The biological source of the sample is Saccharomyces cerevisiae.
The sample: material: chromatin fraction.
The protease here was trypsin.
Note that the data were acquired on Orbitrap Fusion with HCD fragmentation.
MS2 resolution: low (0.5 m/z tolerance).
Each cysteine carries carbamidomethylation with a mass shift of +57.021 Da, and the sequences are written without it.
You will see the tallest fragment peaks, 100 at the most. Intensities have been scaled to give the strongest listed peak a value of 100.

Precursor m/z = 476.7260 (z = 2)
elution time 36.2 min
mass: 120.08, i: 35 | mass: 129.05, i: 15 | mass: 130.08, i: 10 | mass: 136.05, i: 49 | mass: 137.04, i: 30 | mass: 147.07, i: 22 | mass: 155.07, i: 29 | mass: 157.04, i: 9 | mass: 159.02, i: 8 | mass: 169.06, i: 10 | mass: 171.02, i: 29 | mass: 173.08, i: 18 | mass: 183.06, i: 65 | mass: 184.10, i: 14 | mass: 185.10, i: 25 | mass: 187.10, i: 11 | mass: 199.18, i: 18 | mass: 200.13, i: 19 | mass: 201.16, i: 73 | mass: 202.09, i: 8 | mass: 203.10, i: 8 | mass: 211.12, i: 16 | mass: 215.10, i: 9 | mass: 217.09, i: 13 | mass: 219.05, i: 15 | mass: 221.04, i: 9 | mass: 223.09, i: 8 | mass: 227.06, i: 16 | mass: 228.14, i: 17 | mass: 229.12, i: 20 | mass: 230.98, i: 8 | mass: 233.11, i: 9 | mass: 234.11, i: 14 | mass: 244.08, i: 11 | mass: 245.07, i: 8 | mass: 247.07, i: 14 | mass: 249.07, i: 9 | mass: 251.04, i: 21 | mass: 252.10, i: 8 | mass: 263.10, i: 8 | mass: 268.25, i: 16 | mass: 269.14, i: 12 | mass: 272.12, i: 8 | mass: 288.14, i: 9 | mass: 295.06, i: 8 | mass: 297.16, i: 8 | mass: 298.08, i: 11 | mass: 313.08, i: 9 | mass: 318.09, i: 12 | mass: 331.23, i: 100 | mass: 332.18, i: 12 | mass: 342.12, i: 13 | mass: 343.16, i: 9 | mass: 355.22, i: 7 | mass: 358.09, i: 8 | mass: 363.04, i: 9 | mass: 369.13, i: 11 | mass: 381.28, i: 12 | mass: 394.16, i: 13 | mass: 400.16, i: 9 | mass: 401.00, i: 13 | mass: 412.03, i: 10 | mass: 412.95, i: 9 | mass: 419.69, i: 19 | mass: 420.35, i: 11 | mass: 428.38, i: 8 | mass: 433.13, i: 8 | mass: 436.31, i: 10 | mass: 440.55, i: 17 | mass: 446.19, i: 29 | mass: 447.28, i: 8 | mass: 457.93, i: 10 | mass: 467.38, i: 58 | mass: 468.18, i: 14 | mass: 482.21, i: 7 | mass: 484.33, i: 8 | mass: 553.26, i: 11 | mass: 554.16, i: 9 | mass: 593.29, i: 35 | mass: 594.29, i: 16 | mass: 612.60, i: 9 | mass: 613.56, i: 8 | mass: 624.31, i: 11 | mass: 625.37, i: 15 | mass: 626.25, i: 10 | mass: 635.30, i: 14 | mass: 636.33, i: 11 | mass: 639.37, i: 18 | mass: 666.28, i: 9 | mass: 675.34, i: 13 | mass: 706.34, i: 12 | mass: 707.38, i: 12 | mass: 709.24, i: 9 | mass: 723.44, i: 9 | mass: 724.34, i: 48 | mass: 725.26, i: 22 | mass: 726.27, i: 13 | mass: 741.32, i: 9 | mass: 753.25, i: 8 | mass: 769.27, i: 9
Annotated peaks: 120.08 = imm. F; 129.05 = y1-H2O; 147.07 = y1; 201.16 = a2; 211.12 = b2-H2O; 217.09 = y2-NH3; 229.12 = b2; 234.11 = y2; 297.16 = y5++; 331.23 = y3; 342.12 = b3-H2O; 446.19 = y4; 447.28 = y4 isotope; 467.38 = parent-H2O++; 593.29 = y5; 594.29 = y5 isotope; 724.34 = y6; 725.26 = y6 isotope
Match: EVMFDPSK - secure, 99%
Theoretical neutral mass: 951.4372 Da
Precursor mass error: +0.3 ppm
Protein's organism: Saccharomyces cerevisiae
Neutral mass: 951.437 Da